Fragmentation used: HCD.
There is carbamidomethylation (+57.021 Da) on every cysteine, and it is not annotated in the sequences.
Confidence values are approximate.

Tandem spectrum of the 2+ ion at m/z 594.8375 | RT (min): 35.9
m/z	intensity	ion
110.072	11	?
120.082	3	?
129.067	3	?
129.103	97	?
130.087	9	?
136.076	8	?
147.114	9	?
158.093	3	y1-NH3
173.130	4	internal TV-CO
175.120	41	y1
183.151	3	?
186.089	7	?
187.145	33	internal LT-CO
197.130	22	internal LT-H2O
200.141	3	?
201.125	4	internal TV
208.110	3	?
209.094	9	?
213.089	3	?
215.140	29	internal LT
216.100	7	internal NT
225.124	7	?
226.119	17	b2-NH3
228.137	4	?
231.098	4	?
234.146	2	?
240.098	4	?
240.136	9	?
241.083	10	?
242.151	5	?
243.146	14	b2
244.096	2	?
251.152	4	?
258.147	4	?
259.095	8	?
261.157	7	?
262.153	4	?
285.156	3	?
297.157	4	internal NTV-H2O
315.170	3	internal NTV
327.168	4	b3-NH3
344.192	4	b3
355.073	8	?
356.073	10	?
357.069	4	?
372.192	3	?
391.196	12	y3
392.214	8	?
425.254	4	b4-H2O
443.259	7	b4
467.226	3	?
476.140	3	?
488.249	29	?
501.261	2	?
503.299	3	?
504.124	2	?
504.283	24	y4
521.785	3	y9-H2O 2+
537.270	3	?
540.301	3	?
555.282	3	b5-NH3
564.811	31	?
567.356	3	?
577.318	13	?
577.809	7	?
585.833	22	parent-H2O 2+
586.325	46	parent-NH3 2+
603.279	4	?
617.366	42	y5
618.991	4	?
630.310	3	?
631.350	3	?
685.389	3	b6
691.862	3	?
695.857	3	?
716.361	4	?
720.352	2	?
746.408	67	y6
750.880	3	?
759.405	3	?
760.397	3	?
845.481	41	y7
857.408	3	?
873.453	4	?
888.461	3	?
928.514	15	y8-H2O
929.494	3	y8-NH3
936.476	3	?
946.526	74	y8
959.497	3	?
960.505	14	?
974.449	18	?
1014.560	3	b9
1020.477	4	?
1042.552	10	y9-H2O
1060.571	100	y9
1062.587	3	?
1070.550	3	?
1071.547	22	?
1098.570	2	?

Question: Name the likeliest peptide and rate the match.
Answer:
* KNTVELLTDR, near certain, 99%

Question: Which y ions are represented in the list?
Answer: y1, y3, y4, y5, y6, y7, y8 and y9.

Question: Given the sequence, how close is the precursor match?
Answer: The theoretical m/z is 594.8328, which gives an error of +7.9 ppm.